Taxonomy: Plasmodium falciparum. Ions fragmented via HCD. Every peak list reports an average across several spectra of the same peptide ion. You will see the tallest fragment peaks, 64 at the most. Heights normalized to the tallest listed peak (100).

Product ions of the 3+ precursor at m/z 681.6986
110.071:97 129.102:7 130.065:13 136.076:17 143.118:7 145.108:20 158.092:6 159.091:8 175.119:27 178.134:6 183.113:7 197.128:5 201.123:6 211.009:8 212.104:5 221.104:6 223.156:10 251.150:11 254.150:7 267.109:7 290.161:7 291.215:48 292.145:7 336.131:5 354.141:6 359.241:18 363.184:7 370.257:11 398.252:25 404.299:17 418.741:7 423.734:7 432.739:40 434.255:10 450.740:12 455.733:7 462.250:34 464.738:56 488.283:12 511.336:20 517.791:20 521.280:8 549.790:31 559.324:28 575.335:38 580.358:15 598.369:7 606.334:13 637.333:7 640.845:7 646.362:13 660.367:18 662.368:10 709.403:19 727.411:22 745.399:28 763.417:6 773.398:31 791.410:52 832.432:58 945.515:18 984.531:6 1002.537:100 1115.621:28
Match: (+144.10)-M(+15.99)AVISEHLGLSWAELAR (confidence 99%)
Chemical formula: C88[13C]3H147N24[15N]O26S
Stretches of unproven order: L15-A16
Fragment matches:
110.071 imm H
145.108 tag ion
158.092 y1-NH3+
159.091 imm W
175.119 y1+
183.113 int IS-H2O
201.123 int IS
223.156 int HL-CO
251.150 int HL
267.109 int EH
292.145 b1+
336.131 int SEH-H2O
354.141 int SEH
359.241 y3+
363.184 b2+
398.252 b3-CH4SO+
434.255 a3+
455.733 b7-H2O++
462.250 b3+
464.738 b7++
488.283 y4+
511.336 b4-CH4SO+
521.280 b8++
549.790 b9++
559.324 y5+
575.335 b4+
598.369 b5-CH4SO+
606.334 b10++
640.845 b11-H2O++
660.367 precursor-CH4SO+++
662.368 b5+
727.411 b6-CH4SO+
745.399 y6+
763.417 a6+
773.398 b6-H2O+
791.410 b6+
832.432 y7+
945.515 y8+
984.531 y9-H2O+
1002.537 y9+
1115.621 y10+